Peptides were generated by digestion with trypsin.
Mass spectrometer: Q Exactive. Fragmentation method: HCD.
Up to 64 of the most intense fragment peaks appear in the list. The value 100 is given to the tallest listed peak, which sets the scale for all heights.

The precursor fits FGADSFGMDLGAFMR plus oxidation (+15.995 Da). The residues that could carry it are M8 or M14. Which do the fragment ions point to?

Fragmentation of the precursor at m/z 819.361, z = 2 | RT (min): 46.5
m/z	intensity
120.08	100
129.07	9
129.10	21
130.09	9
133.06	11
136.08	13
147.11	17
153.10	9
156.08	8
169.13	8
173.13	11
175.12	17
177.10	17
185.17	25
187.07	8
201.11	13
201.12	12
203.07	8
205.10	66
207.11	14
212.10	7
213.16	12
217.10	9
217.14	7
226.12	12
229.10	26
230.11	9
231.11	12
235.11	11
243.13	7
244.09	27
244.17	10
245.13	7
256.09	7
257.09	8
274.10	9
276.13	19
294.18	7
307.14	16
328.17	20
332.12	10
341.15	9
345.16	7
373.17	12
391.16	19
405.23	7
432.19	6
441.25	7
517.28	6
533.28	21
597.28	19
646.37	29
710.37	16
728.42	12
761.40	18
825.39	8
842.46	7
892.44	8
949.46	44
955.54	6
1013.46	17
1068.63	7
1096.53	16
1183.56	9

The modification resides on M14; written in full, FGADSFGMDLGAFM[Oxidation]R. Ion(s) y5 at 597.28, y6 at 710.37 and y7 at 825.39: match for M14, no match for M8.

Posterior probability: 99%
Fragment assignments:
y1: 175.12
y5: 597.28
y6: 710.37
y7: 825.39
y9: 1013.46
b2: 205.10
b3: 276.13
b4: 391.16
y3-CH4SO: 405.23
y5-CH4SO: 533.28
y6-CH4SO: 646.37
y7-CH4SO: 761.40
y8-CH4SO: 892.44
y9-CH4SO: 949.46
y10-CH4SO: 1096.53
y11-CH4SO: 1183.56
a2: 177.10
int(ADS-H2O): 256.09
int(ADS): 274.10
Imm-F: 120.08
Probably co-isolated: DQPMVLINPEILEK, charge 2, m/z 819.95; its peaks: y1 147.11, b2 244.09, b3 341.15, y6 728.42, y7 842.46, y8 955.54, y9 1068.63